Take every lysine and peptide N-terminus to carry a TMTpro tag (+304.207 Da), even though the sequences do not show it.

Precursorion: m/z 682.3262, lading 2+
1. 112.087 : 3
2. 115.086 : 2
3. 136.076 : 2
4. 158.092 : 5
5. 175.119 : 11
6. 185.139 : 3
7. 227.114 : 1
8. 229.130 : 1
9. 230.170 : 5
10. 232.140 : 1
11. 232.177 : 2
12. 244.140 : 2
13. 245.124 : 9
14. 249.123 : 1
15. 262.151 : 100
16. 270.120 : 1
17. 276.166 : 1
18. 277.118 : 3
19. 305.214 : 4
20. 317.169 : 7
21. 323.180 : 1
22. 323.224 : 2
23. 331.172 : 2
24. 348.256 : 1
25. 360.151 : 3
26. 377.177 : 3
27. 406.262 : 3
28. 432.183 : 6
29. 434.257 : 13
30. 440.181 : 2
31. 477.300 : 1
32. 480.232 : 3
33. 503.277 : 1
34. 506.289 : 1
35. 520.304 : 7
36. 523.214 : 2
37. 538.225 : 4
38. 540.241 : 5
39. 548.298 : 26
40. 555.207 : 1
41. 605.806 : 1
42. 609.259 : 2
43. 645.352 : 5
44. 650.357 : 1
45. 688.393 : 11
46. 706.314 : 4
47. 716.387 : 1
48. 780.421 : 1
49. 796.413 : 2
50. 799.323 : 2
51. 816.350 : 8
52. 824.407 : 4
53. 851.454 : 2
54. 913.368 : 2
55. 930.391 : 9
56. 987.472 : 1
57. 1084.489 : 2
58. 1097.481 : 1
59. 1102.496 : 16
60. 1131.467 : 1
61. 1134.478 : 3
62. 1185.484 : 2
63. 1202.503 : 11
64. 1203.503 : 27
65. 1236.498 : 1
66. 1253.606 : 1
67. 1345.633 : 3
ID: ENP[+15.9949]YYDSR (fair, 70%)
Measured neutral mass: 1362.638 Da
Ion assignments:
ion	m/z
Imm-R-NH3	112.087
Imm-Y	136.076
y1-NH3	158.092
y1	175.119
y2-H2O	244.140
y2-NH3	245.124
internal P[+15.9949]Y-CO	249.123
y2	262.151
internal P[+15.9949]Y	277.118
cleaved tag	305.214
y3-NH3	360.151
y3	377.177
a1	406.262
b1	434.257
internal P[+15.9949]YY	440.181
a2	520.304
y4-NH3	523.214
y4	540.241
b2	548.298
internal P[+15.9949]YYD	555.207
a4	796.413
y6-NH3	799.323
y6	816.350
b4	824.407
y7-NH3	913.368
y7	930.391
b5	987.472
b6-H2O	1084.489
b6	1102.496

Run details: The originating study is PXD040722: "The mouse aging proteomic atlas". Sample from Mus musculus. Sample details: strain: C57BL/6J; genotype: wild type; mixed in run: ages 6, 15, 24 and 30 months. Digest: trypsin. Instrument used: Orbitrap Fusion Lumos.